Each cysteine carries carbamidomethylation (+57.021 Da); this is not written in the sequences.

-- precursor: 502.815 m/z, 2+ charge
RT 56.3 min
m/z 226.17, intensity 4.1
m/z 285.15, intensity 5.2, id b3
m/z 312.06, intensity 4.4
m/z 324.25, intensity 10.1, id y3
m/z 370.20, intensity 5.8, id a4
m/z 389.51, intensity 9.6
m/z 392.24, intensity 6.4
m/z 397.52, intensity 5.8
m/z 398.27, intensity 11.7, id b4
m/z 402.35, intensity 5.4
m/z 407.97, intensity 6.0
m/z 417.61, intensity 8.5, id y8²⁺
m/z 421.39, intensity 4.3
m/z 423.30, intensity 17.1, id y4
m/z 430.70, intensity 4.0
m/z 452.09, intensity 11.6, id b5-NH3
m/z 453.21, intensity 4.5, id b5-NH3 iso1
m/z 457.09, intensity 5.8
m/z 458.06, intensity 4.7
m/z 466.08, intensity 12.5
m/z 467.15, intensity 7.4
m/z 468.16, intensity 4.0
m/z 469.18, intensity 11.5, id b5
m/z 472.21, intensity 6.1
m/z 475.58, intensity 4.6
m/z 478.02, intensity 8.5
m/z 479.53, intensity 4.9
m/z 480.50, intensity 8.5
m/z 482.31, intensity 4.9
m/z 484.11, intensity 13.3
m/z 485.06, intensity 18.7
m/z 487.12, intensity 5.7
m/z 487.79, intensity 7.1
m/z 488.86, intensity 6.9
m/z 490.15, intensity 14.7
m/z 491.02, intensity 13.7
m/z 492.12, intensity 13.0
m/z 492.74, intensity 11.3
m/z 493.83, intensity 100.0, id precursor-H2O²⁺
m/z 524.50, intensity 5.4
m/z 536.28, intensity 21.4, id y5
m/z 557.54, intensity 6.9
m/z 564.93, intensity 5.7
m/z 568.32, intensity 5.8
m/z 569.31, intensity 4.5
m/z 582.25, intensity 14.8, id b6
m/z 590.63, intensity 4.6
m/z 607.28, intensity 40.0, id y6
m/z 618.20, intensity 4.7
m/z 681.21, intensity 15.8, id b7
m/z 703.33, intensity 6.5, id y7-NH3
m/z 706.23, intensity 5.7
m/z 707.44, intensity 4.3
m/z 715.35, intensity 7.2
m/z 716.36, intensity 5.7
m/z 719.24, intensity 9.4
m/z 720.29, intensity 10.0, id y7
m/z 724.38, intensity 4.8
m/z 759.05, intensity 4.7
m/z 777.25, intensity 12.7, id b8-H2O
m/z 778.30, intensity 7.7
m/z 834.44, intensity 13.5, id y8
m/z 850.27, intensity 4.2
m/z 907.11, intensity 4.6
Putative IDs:
#1 GINIALVNGK(+6): firm
Modifications: a heavy SILAC label on K10; Formula: C38[13C]6H79N13O13; Monoisotopic mass: 1003.6122 Da; Bond coverage: 6 of 9; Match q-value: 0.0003; Source protein: Protein FAM3C (Fam3c, Q91VU0); Taxon: Mus musculus; Observed mass: 1003.615 Da

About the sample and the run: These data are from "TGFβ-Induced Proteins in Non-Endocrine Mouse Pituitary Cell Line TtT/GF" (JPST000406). Source species: Mus musculus. Conditions of this sample: strain: TtT/GF; material: cultured cells; silac mix: vehicle (light) and SB431542 TGFβ receptor I inhibitor (heavy); fraction: fraction 23. Proteolysis was carried out with trypsin. Recorded on LTQ Orbitrap. The fragment scans are low resolution (about ±0.5 m/z).